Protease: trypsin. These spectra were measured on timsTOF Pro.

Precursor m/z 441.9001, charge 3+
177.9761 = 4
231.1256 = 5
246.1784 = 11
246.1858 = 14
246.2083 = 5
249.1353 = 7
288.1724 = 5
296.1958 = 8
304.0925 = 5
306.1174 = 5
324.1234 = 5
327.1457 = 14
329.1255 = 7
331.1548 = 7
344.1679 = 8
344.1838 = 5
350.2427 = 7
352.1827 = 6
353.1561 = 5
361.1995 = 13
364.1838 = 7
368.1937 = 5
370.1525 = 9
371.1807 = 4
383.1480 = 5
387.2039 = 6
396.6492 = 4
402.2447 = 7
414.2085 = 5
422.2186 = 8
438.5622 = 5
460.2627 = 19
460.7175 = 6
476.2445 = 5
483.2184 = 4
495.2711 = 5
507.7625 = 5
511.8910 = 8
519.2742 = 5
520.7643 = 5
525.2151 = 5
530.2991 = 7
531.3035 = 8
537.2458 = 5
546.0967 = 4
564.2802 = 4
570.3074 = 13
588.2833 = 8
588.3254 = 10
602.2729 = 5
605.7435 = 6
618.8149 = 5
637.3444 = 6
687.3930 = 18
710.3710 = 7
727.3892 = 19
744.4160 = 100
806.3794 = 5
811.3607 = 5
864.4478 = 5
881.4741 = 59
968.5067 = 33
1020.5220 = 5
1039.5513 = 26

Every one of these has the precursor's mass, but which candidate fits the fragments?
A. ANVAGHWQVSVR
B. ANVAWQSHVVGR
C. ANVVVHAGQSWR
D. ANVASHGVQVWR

Best fit: D
The counts of b and y ions that match are 2 for A, 2 for B, 2 for C and 8 for D.

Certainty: 99%
Identified fragments: {"y(2)-17": 344.1679, "internal-ASHG": 353.1561, "y(2)": 361.1995, "y(3)": 460.2627, "y(8)-17^2": 476.2445, "y(4)": 588.3254, "y(5)": 687.3930, "y(6)-17": 727.3892, "y(6)": 744.4160, "y(7)": 881.4741, "y(8)": 968.5067, "y(9)": 1039.5513}